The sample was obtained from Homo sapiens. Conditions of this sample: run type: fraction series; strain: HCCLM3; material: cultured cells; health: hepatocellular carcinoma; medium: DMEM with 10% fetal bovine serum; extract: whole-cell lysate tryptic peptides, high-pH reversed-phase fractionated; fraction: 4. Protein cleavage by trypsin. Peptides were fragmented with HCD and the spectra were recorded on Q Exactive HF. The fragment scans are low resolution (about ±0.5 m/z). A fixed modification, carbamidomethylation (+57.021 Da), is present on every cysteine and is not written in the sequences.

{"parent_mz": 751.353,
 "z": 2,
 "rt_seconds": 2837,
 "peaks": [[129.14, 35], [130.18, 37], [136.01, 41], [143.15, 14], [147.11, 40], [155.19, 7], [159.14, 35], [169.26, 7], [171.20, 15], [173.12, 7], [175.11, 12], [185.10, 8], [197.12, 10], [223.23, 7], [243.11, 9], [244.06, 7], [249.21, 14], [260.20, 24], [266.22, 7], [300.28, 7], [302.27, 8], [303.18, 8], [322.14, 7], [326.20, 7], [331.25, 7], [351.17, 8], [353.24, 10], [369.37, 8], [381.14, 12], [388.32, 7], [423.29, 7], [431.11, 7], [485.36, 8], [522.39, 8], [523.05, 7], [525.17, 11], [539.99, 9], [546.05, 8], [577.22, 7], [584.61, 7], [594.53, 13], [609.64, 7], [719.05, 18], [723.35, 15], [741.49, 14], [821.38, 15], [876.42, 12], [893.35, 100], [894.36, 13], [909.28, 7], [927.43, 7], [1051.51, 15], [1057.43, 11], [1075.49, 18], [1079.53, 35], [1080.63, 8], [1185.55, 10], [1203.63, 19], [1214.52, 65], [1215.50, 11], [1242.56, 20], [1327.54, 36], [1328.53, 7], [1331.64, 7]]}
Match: GLQQQNSDWYLK, carrying a sodium ion in place of a proton (+21.982 Da) at an undetermined site
Match confidence: high, 90%
Source protein: Ras GTPase-activating-like protein IQGAP1 (IQGAP1, P46940)
Annotated peaks:
129.14  y1-H2O
136.01  imm Y
143.15  a2
147.11  y1
159.14  imm W
171.20  b2
243.11  y2-NH3
260.20  y2
423.29  y3
876.42  b8-NH3
893.35  b8
894.36  b8 isotope
1051.51  a9
1057.43  y8-H2O
1075.49  y8
1079.53  b9
1080.63  b9 isotope
1185.55  y9-H2O
1203.63  y9
1214.52  a10
1242.56  b10
1331.64  y10